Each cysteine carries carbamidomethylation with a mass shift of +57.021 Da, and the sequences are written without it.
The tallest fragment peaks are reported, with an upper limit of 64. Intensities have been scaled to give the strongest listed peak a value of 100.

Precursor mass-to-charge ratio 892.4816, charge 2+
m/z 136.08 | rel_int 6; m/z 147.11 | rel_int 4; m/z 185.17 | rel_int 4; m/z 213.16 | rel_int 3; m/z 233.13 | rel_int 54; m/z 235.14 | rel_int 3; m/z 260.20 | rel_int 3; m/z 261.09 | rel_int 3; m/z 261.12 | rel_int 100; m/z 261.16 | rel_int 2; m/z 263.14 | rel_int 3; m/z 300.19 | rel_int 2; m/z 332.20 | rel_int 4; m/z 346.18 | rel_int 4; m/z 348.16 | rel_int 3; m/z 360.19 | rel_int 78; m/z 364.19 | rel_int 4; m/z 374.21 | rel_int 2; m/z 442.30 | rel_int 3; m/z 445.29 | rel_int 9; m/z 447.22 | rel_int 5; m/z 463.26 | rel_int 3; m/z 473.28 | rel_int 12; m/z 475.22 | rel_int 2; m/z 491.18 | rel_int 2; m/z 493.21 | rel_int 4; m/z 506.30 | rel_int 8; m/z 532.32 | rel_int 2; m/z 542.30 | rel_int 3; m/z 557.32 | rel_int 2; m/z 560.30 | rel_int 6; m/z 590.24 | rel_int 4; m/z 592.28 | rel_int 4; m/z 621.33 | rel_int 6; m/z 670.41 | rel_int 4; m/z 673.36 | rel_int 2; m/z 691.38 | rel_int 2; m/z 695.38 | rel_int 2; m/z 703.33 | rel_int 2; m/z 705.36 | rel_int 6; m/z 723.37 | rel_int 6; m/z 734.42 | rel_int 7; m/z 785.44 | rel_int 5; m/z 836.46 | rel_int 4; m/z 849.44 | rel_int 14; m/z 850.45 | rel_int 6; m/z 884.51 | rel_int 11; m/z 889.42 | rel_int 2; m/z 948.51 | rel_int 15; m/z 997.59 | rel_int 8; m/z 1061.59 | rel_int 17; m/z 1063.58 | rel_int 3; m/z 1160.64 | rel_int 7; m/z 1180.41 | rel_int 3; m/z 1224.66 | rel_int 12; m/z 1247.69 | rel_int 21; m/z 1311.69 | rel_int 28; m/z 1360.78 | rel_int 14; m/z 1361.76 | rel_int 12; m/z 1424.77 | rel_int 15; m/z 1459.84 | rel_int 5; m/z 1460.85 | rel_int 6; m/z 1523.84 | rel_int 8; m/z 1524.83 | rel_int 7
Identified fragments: 147.11 = y1 +K; 260.20 = y2 +L; 506.30 = y4 +M[Oxidation]V; 621.33 = y5 +D; 734.42 = y6 +L; 849.44 = y7 +D; 948.51 = y8 +V; 1061.59 = y9 +L; 1224.66 = y10 +Y; 1311.69 = y11 +S; 1424.77 = y12 +I; 1523.84 = y13 +V; 261.12 = b2 +PY; 360.19 = b3 +V; 473.28 = b4 +I; 560.30 = b5 +S; 723.37 = b6 +Y; 836.46 = b7 +L; 442.30 = y4-CH4SO; 670.41 = y6-CH4SO; 785.44 = y7-CH4SO; 884.51 = y8-CH4SO; 1247.69 = y11-CH4SO; 1360.78 = y12-CH4SO; 1459.84 = y13-CH4SO; 542.30 = b5-H2O; 705.36 = b6-H2O; 233.13 = a2; 332.20 = a3; 532.32 = a5; 695.38 = a6; 185.17 = int(VI-CO); 213.16 = int(VI); 235.14 = int(YV-CO); 263.14 = int(YV); 300.19 = int(VIS); 346.18 = int(ISY-H2O); 364.19 = int(ISY); 463.26 = int(YVIS); 475.22 = int(LDM[Oxidation]V); 491.18 = int(DLDM[Oxidation]); 136.08 = imm. Y; 1460.85 = y13-CH4SO iso1
Potential peptides:
1. PYVISYLVDLDM[Oxidation]VLK (0.99)
Formula: C84H134N16O24S
Monoisotopic mass: 1782.9478 Da
Precursor mass error: +0.5 ppm
Cleavages seen: 12 of 14
Source protein: Aldehyde dehydrogenase, mitochondrial (ALDH2, P05091)
Taxon: Homo sapiens
Order taken from the database: P1-Y2, M12-V13

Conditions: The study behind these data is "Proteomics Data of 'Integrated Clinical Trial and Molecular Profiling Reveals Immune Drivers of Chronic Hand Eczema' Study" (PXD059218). organism=Homo sapiens. Sample conditions: material: skin. Cleaved with trypsin. Instrument: Orbitrap Exploris 480, HCD.